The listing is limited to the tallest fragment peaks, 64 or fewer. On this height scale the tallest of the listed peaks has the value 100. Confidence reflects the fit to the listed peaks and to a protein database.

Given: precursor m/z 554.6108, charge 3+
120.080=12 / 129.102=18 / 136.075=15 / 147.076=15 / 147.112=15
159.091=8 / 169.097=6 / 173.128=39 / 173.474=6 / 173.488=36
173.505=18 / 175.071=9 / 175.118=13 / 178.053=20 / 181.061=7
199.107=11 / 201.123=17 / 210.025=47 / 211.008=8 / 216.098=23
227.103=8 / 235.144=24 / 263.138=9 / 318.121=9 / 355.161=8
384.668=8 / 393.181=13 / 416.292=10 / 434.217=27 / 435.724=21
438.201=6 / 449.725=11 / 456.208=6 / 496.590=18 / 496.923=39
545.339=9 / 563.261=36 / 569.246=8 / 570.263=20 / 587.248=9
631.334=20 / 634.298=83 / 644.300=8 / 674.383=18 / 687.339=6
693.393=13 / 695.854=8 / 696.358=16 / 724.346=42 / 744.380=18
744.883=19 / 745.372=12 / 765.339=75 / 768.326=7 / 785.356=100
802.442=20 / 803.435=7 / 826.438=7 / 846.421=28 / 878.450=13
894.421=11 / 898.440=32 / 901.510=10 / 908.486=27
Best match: SSPEGATMVQEELRK 90%
PTMs: none
Molecular formula: C68H116N20O26S
Bonds covered: 8 of 14
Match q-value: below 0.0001
Organism: Mus musculus
Residues whose order the peaks leave open: G5-M8, E12-R14
Assigned peaks: {"147.112": "y1", "545.339": "y4", "674.383": "y5", "802.442": "y6", "901.510": "y7", "631.334": "y11^2", "695.854": "y12^2", "744.380": "y13^2", "496.590": "y13^3", "175.071": "b2", "129.102": "y1-H2O", "687.339": "y12-NH3^2", "147.076": "a2", "744.883": "y13^2 iso1"}
Probably co-isolated: SQSRPNDIMAEVC(+57.02)R (3+, m/z 554.93): y1 175.118, b2 216.098, y3 434.217, y4 563.261, y5 634.298, y6 765.339, b7 785.356, b8 898.440

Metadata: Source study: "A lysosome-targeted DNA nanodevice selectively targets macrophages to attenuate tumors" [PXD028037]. Organism of origin: Mus musculus. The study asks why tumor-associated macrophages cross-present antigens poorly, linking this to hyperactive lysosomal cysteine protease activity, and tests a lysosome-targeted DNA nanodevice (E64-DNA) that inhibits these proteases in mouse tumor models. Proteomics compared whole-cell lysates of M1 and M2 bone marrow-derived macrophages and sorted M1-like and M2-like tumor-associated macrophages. Digestion enzyme: trypsin. The spectra come from Orbitrap Fusion Lumos, and fragmentation was by HCD.